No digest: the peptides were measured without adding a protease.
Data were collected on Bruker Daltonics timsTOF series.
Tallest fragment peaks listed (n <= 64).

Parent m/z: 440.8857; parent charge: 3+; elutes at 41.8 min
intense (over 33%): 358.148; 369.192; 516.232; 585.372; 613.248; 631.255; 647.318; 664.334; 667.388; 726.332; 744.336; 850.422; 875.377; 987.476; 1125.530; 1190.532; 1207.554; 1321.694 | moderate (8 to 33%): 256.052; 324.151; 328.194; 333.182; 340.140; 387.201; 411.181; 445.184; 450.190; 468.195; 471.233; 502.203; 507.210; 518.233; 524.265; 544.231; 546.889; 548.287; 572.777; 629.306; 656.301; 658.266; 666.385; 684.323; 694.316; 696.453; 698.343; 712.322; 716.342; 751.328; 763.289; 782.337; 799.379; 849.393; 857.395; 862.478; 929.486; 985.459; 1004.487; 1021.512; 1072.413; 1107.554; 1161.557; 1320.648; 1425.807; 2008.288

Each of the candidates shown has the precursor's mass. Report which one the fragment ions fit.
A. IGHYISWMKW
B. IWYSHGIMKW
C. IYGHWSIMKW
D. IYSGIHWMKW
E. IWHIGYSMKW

Which one? C, IYGHWSIMKW. Matching the b and y ions to the spectrum gives 4 for A, 4 for B, 7 for C, 2 for D and 3 for E.

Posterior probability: 99%
Assigned peaks:
- 333.182: y2
- 664.334: y5
- 850.422: y6
- 987.476: y7
- 1207.554: y9
- 471.233: b4
- 744.336: b6
- 857.395: b7
- 647.318: y5-NH3
- 324.151: y5-NH3^2
- 1190.532: y9-NH3
- 726.332: b6-H2O
- 716.342: a6
- 1320.648: prec
- 358.148: internal YGH
- 369.192: internal WSI-H2O
- 387.201: internal WSI
- 468.195: internal GHWS
- 518.233: internal WSIM
- 544.231: internal YGHW